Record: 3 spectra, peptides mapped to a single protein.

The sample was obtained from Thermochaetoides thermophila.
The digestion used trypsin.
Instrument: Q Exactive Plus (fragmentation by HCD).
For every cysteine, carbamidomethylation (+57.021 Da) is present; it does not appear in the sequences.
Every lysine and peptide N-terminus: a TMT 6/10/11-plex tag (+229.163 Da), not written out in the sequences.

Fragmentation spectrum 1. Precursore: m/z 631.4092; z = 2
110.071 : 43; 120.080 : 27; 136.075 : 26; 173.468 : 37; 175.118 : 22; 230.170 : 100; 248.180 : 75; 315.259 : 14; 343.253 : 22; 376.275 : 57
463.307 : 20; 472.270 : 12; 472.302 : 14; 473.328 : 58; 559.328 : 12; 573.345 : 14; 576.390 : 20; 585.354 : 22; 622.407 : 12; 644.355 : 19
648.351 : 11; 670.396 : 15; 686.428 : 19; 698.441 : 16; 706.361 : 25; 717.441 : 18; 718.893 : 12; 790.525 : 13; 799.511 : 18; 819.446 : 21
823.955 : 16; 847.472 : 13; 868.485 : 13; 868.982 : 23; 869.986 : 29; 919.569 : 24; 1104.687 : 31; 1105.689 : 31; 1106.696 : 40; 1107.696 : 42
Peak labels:
376.275 → y1 +K
463.307 → y2 +S
576.390 → y3 +L
790.525 → y5 +TI
919.569 → y6 +E
343.253 → b1 +I
472.302 → b2 +E
573.345 → b3 +T
686.428 → b4 +I
799.511 → b5 +L
315.259 → a1
622.407 → precursor-H2O++
230.170 → whole tag
Match: IETILSK (confidence 99%)

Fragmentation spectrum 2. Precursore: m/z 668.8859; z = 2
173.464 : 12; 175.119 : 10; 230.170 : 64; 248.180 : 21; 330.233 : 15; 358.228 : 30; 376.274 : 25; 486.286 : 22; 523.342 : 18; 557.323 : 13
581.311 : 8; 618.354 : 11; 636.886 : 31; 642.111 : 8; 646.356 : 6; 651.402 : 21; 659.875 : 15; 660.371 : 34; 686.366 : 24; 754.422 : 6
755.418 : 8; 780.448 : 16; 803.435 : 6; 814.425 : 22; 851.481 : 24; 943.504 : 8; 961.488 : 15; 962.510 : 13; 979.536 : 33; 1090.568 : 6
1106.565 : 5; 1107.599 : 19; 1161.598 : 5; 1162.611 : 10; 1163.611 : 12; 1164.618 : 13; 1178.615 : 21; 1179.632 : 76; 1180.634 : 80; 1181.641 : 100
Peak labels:
376.274 → y1 +K
523.342 → y2 +F
651.402 → y3 +Q
780.448 → y4 +E
851.481 → y5 +A
979.536 → y6 +Q
358.228 → b1 +Q
486.286 → b2 +Q
557.323 → b3 +A
686.366 → b4 +E
814.425 → b5 +Q
961.488 → b6 +F
962.510 → y6-NH3
330.233 → a1
659.875 → precursor-H2O++
660.371 → precursor-NH3++
230.170 → whole tag
Match: QQAEQFK (confidence 99%)

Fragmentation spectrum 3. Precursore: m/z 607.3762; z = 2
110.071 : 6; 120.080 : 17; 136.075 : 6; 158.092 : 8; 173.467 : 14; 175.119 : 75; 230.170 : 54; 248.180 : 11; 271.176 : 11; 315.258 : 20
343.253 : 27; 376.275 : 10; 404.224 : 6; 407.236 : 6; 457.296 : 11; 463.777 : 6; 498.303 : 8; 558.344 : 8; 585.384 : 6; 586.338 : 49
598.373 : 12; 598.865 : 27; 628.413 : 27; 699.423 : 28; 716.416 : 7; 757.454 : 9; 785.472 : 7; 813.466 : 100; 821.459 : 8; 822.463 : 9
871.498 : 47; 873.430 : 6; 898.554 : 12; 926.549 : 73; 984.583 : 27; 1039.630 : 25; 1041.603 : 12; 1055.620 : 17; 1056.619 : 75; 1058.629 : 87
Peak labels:
175.119 → y1 +R
628.413 → y5
757.454 → y6 +E
871.498 → y7 +N
343.253 → b1 +L
457.296 → b2 +N
586.338 → b3 +E
699.423 → b4 +L
813.466 → b5 +N
926.549 → b6 +L
1039.630 → b7 +I
158.092 → y1-NH3
271.176 → y2-NH3
498.303 → y4-NH3
315.258 → a1
558.344 → a3
785.472 → a5
898.554 → a6
598.373 → precursor-H2O++
598.865 → precursor-NH3++
230.170 → whole tag
Match: LNELNLIR (confidence 99%)

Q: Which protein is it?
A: Protein MLP1 homolog (MLP1, G0SA56, Chaetomium thermophilum).